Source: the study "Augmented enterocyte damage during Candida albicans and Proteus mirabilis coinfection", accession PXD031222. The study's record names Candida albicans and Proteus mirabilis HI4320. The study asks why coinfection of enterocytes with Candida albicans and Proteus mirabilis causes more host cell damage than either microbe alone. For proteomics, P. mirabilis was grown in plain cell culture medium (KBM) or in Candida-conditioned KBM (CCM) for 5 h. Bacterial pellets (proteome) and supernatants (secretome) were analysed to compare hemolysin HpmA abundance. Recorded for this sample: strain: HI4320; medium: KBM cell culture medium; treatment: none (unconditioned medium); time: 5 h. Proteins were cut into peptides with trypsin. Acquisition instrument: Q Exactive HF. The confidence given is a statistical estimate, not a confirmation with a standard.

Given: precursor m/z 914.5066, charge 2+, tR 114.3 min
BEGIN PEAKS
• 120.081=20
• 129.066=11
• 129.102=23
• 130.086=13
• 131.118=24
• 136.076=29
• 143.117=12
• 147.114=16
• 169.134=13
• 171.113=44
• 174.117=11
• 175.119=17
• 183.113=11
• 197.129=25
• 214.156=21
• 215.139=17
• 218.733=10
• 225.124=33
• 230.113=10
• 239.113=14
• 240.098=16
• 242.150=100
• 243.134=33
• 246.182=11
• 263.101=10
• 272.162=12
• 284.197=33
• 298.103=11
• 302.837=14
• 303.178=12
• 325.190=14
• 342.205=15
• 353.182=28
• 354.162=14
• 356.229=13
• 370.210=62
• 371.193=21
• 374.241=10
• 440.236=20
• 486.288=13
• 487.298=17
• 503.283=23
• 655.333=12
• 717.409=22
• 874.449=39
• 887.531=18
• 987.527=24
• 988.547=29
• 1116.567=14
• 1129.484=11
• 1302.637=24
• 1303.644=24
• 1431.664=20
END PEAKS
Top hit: LQQIEVETGLTIEQVK
How sure: 99%
Other contenders: -
Modified residues: none; Error: -0.2 ppm; Cleavages seen: 8 of 15; Source protein: RNA polymerase sigma factor RpoD (rpoD, B4EW60); Position in protein: 349-364; Order not fixed by the main ion series: L1-Q2, I4-T8, G9-L10, T11-I12
Identified fragments: 147.114 y1 | 246.182 y2 | 374.241 y3 | 503.283 y4 | 717.409 y6 | 887.531 y8 | 242.150 b2 | 370.210 b3 | 129.102 y1-18 | 130.086 y1-17 | 356.229 y3-18 | 225.124 b2-17 | 353.182 b3-17 | 214.156 a2 | 272.162 int TGL | 342.205 int IEV | 371.193 int QIE